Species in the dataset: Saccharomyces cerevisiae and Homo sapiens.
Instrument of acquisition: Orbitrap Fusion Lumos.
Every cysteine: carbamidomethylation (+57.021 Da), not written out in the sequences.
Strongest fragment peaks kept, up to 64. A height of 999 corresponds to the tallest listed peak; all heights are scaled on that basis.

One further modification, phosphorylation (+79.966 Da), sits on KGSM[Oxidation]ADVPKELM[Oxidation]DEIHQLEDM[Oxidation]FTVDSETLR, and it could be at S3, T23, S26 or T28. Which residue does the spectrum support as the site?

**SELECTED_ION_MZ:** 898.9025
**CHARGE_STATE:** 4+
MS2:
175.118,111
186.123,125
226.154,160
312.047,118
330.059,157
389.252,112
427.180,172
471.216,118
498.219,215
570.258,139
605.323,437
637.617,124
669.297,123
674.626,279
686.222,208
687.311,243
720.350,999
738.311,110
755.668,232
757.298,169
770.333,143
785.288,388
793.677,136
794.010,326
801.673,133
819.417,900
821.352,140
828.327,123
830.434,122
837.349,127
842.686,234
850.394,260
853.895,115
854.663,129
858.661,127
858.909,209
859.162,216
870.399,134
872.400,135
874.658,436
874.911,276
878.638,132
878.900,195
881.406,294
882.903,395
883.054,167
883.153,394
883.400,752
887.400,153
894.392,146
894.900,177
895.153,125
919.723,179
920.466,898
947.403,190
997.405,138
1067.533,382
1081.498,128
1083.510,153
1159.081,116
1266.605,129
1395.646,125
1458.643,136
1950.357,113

With the modification on S3 there is a fit to b7 at 785.288, y8 at 920.466 and y9 at 1067.533; with it on T23 there is not. y6 at 720.350, y7 at 819.417 and y8 at 920.466 can be matched with the modification on S3, but not with it on S26. It is S3, and not T28, that fits y6 at 720.350, y7 at 819.417 and y8 at 920.466. The modification is on S3: KGS[Phospho]M[Oxidation]ADVPKELM[Oxidation]DEIHQLEDM[Oxidation]FTVDSETLR.

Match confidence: very strong, 99%
Peak assignments:
m/z 175.118: y1
m/z 186.123: b2
m/z 226.154: int PK
m/z 389.252: y3
m/z 605.323: y5
m/z 674.626: b17+++
m/z 686.222: b6
m/z 687.311: b7-H3PO4
m/z 720.350: y6
m/z 757.298: a7
m/z 785.288: b7
m/z 793.677: b20+++
m/z 794.010: b20+++ 13C
m/z 819.417: y7
m/z 842.686: b21+++
m/z 850.394: y14++
m/z 882.903: prec-CH4SO++++
m/z 883.153: prec-CH4SO++++ 13C
m/z 883.400: prec-CH4SO++++ 13C2
m/z 894.392: prec-H2O++++
m/z 920.466: y8
m/z 947.403: b16++
m/z 1067.533: y9
m/z 1083.510: b19-H3PO4++
m/z 1395.646: y23-H2O++
m/z 1458.643: y12